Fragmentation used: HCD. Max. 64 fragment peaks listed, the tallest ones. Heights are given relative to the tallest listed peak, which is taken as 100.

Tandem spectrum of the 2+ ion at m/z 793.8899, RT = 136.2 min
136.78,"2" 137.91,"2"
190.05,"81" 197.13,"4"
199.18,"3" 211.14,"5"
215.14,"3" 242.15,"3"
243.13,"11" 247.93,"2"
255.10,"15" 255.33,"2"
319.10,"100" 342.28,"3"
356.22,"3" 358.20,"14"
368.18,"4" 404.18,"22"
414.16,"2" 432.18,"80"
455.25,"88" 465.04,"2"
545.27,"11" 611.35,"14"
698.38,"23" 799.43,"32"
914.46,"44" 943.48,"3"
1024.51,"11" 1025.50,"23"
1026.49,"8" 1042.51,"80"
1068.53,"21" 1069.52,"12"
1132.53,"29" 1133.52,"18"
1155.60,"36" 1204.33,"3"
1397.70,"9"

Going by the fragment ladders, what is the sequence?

Precursor m/z 793.8899, charge 2+, neutral mass 1585.765 Da.

Take water plus a proton (19.018) as the start and read the y series from the C-terminus:
y(n) 358.20: +339.18 = an open gap
y(n) 455.25: +97.05 = P
y(n) 611.35: +156.10 = R
y(n) 698.38: +87.03 = S
y(n) 799.43: +101.05 = T
y(n) 914.46: +115.03 = D
y(n) 1042.51: +128.05 = Q
y(n) 1155.60: +113.09 = L/I
Mass difference, last y ion to MH+: 431.17 = an open gap

Beginning at a proton (1.007), read the b ions from the N-terminus:
b1 190.05: +189.04 = M(+15.99) with the terminal +42.01
b2 319.10: +129.05 = E
b3 432.18: +113.08 = L/I
b4 545.27: +113.09 = L/I
b(n) 1132.53: +587.26 = an open gap

Together the steps give (ac)-M(ox)ELLQDTSRP(339.18 Da), with each open stretch written as its mass. Leu and Ile weigh the same, so both are written L.

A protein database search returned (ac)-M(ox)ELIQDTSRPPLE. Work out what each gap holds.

339.18 = PLE (calculated 339.179)
Whole peptide: calculated 1585.766 Da, measured 1585.765.

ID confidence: 0.99
Fragment ions: y3 (358.20), y4 (455.25), y5 (611.35), y6 (698.38), y7 (799.43), y8 (914.46), y9 (1042.51), y10 (1155.60), b1 (190.05), b2 (319.10), b3 (432.18), b4 (545.27), b9 (1132.53), y2-H2O (243.13), y9-H2O (1024.51), y9-NH3 (1025.50), b2-CH4SO (255.10), b3-CH4SO (368.18), b9-CH4SO (1068.53), a3 (404.18), PL internal (211.14), IQ internal (242.15), ELI internal (356.22)